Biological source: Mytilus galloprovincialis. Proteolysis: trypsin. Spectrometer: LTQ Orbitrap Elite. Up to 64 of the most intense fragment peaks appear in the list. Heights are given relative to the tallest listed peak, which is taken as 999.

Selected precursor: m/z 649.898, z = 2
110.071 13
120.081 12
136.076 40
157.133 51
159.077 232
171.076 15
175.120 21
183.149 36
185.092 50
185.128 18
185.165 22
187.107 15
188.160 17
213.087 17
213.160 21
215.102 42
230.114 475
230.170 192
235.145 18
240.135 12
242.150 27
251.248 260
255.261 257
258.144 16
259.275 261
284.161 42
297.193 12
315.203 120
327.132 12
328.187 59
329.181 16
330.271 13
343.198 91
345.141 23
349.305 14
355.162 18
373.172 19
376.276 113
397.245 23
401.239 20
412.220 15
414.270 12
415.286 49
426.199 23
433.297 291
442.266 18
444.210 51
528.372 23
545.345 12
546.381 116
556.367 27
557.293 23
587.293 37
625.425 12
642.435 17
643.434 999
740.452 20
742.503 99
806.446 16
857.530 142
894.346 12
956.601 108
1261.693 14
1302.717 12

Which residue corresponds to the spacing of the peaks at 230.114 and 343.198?
The gap equals 113.084 and corresponds to leucine or isoleucine (L/I), which has a residue mass of 113.084.

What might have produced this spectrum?
TGAIVDVPIGK(tmt), 99%

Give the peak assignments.
y1 = 376.276, y2 = 433.297, y3 = 546.381, y4 = 643.434, y5 = 742.503, y6 = 857.530, y7 = 956.601, b2 = 159.077, b3 = 230.114, b4 = 343.198, b5 = 442.266, b6 = 557.293, y2-18 = 415.286, y3-18 = 528.372, y4-18 = 625.425, a4 = 315.203, a5 = 414.270, int. AI-28 = 157.133, int. AI = 185.128, int. IV-28 = 185.165, int. VD-28 = 187.107, int. IV = 213.160, int. VD = 215.102, int. GAI = 242.150, int. IVD = 328.187, tag ion = 230.170